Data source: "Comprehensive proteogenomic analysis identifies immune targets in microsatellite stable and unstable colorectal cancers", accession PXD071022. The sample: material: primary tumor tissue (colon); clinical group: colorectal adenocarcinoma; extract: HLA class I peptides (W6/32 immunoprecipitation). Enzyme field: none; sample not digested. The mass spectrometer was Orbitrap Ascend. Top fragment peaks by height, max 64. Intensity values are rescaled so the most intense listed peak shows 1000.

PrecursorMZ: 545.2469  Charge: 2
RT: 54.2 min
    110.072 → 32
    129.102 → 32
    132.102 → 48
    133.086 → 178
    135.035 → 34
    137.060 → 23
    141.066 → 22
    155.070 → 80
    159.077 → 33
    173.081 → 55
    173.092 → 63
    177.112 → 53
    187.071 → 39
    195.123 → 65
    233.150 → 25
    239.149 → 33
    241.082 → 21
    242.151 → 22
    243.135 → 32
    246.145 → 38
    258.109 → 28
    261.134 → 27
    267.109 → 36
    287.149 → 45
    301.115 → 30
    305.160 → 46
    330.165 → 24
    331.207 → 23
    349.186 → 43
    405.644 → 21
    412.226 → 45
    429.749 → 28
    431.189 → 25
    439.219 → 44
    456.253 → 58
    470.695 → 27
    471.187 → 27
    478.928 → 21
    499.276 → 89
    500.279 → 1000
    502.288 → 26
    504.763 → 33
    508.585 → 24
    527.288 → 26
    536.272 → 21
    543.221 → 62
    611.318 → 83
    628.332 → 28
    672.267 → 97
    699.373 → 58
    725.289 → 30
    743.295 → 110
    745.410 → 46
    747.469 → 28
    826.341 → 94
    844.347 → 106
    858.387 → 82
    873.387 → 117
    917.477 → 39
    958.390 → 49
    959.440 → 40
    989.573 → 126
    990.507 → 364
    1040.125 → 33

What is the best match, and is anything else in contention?
HEFEEATNL
Match confidence: 0.99

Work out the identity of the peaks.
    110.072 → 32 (imm H)
    129.102 → 32 (unassigned)
    132.102 → 48 (y1)
    133.086 → 178 (unassigned)
    135.035 → 34 (unassigned)
    137.060 → 23 (unassigned)
    141.066 → 22 (unassigned)
    155.070 → 80 (unassigned)
    159.077 → 33 (unassigned)
    173.081 → 55 (unassigned)
    173.092 → 63 (unassigned)
    177.112 → 53 (unassigned)
    187.071 → 39 (unassigned)
    195.123 → 65 (unassigned)
    233.150 → 25 (unassigned)
    239.149 → 33 (unassigned)
    241.082 → 21 (unassigned)
    242.151 → 22 (unassigned)
    243.135 → 32 (unassigned)
    246.145 → 38 (y2)
    258.109 → 28 (unassigned)
    261.134 → 27 (unassigned)
    267.109 → 36 (b2)
    287.149 → 45 (unassigned)
    301.115 → 30 (unassigned)
    305.160 → 46 (unassigned)
    330.165 → 24 (y3-NH3)
    331.207 → 23 (unassigned)
    349.186 → 43 (unassigned)
    405.644 → 21 (unassigned)
    412.226 → 45 (unassigned)
    429.749 → 28 (unassigned)
    431.189 → 25 (unassigned)
    439.219 → 44 (unassigned)
    456.253 → 58 (unassigned)
    470.695 → 27 (b8-H2O(2+))
    471.187 → 27 (b8-NH3(2+))
    478.928 → 21 (unassigned)
    499.276 → 89 (unassigned)
    500.279 → 1000 (unassigned)
    502.288 → 26 (unassigned)
    504.763 → 33 (unassigned)
    508.585 → 24 (unassigned)
    527.288 → 26 (unassigned)
    536.272 → 21 (unassigned)
    543.221 → 62 (b4)
    611.318 → 83 (unassigned)
    628.332 → 28 (unassigned)
    672.267 → 97 (b5)
    699.373 → 58 (unassigned)
    725.289 → 30 (b6-H2O)
    743.295 → 110 (b6)
    745.410 → 46 (unassigned)
    747.469 → 28 (unassigned)
    826.341 → 94 (b7-H2O)
    844.347 → 106 (b7)
    858.387 → 82 (unassigned)
    873.387 → 117 (unassigned)
    917.477 → 39 (unassigned)
    958.390 → 49 (b8)
    959.440 → 40 (unassigned)
    989.573 → 126 (unassigned)
    990.507 → 364 (unassigned)
    1040.125 → 33 (unassigned)

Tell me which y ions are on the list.
y1 and y2.

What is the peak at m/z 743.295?
What appears at m/z 743.295 is b6, namely the first 6 residues (HEFEEA), charge 1+.

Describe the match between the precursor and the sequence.
m/z calculated: 545.2460. Resulting error: +1.6 ppm.